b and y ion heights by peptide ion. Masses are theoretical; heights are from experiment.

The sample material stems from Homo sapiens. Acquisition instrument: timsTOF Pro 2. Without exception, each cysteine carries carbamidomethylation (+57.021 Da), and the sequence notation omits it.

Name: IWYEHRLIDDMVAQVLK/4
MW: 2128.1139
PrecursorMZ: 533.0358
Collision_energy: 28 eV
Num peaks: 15
300.171 33 b2+
359.265 31 y3+
443.222 49 b6++
487.324 40 y4+
556.306 44 b8++
558.361 47 y5+
592.277 28 b4+
613.819 11 b9++
622.850 43 y11++
657.429 54 y6+
671.333 100 b10++
736.853 42 b11++
786.387 38 b12++
788.470 5 y7+
885.437 28 b6+

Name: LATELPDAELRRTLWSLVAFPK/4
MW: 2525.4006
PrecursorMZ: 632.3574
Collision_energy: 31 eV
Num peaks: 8
244.166 100 y2+
415.219 68 b4+
528.303 69 b5+
894.020 87 y15++
947.535 89 y8+
1000.060 50 y17++
1056.602 74 y18++
1209.647 8 b11+

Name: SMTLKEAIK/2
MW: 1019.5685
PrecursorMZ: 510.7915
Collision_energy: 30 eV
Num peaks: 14
219.080 15 b2+
260.197 13 y2+
320.127 12 b3+
331.234 38 y3+
433.212 12 b4+
460.277 28 y4+
561.307 11 b5+
588.372 47 y5+
690.349 18 b6+
701.456 40 y6+
761.386 54 b7+
802.503 100 y7+
874.470 12 b8+
933.544 20 y8+

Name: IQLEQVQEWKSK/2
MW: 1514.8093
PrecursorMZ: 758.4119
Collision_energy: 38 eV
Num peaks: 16
242.150 61 b2+
355.234 70 b3+
362.240 52 y3+
484.277 43 b4+
548.319 98 y4+
612.335 61 b5+
677.362 52 y5+
711.404 56 b6+
805.420 47 y6+
904.489 52 y7+
968.505 78 b8+
1032.547 29 y8+
1154.584 66 b9+
1161.590 100 y9+
1274.674 29 y10+
1282.679 17 b10+

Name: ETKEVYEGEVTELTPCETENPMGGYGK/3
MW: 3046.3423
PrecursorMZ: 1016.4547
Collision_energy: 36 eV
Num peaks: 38
367.198 53 y3+
424.219 83 y4+
481.241 27 y5+
533.240 54 b9++
582.775 79 b10++
633.298 79 b11++
697.820 77 b12++
709.334 49 y7+
720.300 89 y13++
750.367 57 b6+
754.362 48 b13++
770.824 65 y14++
804.886 98 b14++
823.377 40 y8+
827.366 50 y15++
853.412 63 b15++
879.409 39 b7+
933.427 7 b16++
952.419 31 y9+
997.949 39 b17++
1048.472 35 b18++
1053.467 34 y10+
1056.467 48 y19++
1065.474 45 b9+
1112.994 54 b19++
1149.499 54 y21++
1164.542 52 b10+
1170.015 100 b20++
1182.510 45 y11+
1231.030 54 y22++
1265.590 44 b11+
1312.573 43 b23++
1342.540 29 y12+
1422.615 34 b25++
1439.593 29 y13+
1507.716 16 b13+
1540.641 29 y14+
1608.764 28 b14+

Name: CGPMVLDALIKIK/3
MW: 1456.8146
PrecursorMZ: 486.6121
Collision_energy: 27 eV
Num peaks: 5
446.153 82 b4+
545.221 100 b5+
656.362 91 b12++
685.497 94 y6+
800.524 69 y7+